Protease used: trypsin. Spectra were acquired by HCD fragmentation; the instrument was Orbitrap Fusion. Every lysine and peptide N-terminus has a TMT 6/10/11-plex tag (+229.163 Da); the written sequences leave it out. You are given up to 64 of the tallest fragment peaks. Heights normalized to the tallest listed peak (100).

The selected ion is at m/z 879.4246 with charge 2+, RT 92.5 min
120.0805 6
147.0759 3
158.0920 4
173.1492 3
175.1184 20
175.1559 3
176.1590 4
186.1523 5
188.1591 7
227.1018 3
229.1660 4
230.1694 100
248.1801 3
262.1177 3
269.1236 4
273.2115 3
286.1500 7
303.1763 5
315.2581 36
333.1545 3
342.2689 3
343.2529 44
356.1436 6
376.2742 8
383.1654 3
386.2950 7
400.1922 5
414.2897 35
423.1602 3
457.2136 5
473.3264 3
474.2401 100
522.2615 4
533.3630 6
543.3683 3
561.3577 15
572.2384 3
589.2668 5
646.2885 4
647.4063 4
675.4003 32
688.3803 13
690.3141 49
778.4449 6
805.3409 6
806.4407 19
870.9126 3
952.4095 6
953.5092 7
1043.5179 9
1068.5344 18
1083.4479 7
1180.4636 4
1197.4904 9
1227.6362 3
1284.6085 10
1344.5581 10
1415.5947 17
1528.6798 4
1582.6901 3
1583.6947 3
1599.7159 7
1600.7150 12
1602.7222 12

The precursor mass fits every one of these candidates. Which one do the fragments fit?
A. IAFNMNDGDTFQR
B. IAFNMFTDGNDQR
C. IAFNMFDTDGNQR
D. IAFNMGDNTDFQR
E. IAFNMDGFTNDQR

IAFNMFDTDGNQR, candidate C. Count the b and y ions that match: 12 for A, 15 for B, 19 for C, 12 for D and 12 for E.

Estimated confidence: 99%
What each peak is: {"175.1184": "y1+", "303.1763": "y2+", "474.2401": "y4+", "589.2668": "y5+", "690.3141": "y6+", "805.3409": "y7+", "952.4095": "y8+", "1083.4479": "y9+", "1197.4904": "y10+", "1344.5581": "y11+", "1415.5947": "y12+", "343.2529": "b1+", "414.2897": "b2+", "561.3577": "b3+", "675.4003": "b4+", "806.4407": "b5+", "953.5092": "b6+", "1068.5344": "b7+", "1284.6085": "b9+", "158.0920": "y1-NH3+", "286.1500": "y2-NH3+", "400.1922": "y3-NH3+", "457.2136": "y4-NH3+", "572.2384": "y5-NH3+", "1180.4636": "y10-NH3+", "315.2581": "a1+", "386.2950": "a2+", "533.3630": "a3+", "647.4063": "a4+", "778.4449": "a5+", "870.9126": "precursor-NH3++", "262.1177": "internal-FN", "333.1545": "internal-AFN", "120.0805": "F immonium", "230.1694": "tag ion"}